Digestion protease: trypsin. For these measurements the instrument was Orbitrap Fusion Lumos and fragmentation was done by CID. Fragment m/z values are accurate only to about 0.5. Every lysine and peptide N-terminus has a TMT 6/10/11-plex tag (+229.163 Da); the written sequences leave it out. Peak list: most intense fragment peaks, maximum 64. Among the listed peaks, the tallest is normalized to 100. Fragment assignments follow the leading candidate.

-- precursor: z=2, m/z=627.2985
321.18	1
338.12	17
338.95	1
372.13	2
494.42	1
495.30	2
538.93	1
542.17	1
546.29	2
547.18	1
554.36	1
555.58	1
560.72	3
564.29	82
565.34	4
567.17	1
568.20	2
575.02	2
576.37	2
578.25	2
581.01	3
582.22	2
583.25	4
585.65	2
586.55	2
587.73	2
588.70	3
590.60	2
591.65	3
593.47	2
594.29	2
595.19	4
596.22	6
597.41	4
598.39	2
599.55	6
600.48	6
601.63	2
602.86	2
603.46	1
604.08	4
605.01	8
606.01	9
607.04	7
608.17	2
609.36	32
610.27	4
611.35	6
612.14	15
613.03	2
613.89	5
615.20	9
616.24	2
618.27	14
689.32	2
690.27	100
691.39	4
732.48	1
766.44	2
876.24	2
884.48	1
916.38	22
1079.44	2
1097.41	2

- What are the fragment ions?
  338.12 (y2 +YR), 564.29 (y4 +PE), 690.27 (b4), 916.38 (b6 +PE), 546.29 (y4-H2O), 618.27 (precursor-H2O^2), 565.34 (y4 M+1), 691.39 (b4 M+1)

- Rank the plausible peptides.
  EESDPEYR (90%)